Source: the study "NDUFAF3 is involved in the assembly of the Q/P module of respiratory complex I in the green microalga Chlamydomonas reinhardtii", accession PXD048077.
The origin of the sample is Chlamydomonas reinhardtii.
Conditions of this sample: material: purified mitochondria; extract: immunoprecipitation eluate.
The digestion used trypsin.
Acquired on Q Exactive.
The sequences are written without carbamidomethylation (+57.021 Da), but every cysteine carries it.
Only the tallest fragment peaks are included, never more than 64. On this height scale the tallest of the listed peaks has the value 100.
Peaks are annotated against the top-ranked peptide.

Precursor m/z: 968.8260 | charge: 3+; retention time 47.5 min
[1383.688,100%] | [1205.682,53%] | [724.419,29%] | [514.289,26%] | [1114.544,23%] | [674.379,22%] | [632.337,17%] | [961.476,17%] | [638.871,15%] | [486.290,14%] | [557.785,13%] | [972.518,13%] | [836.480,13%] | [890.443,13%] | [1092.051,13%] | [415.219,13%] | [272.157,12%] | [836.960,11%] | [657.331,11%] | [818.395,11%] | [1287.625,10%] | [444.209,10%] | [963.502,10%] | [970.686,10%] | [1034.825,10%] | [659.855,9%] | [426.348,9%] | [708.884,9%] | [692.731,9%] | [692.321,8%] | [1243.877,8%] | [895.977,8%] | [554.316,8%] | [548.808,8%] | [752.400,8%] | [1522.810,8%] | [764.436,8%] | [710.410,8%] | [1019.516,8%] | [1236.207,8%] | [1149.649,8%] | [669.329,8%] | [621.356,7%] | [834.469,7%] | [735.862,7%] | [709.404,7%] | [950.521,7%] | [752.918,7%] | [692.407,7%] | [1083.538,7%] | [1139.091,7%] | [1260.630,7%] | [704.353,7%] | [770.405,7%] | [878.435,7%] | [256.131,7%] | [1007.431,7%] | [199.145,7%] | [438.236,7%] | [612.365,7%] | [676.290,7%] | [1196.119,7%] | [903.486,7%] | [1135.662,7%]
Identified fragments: 199.145 b(2) | 256.131 internal-SPA | 415.219 internal-VSVE | 486.290 a(5) | 514.289 b(5) | 557.785 y(12)^2 | 632.337 y(6) | 724.419 b(7) | 735.862 y(16)^2 | 818.395 y(8) | 950.521 b(9) | 1114.544 y(12) | 1139.091 y(25)-17^2 | 1196.119 y(26)^2 | 1205.682 b(12) | 1260.630 y(27)^2 | 1383.688 y(15)
Candidate: VVSVEPLPEALAAASSPATPGAAADADSALR (prob. 90%)
Modifications: none | Monoisotopic mass: 2903.4876 Da | Explained intensity: 45% | Backbone bonds with an ion: 11 of 30 | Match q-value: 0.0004 | Taxon: Chlamydomonas reinhardtii | Measured neutral mass: 2903.456 Da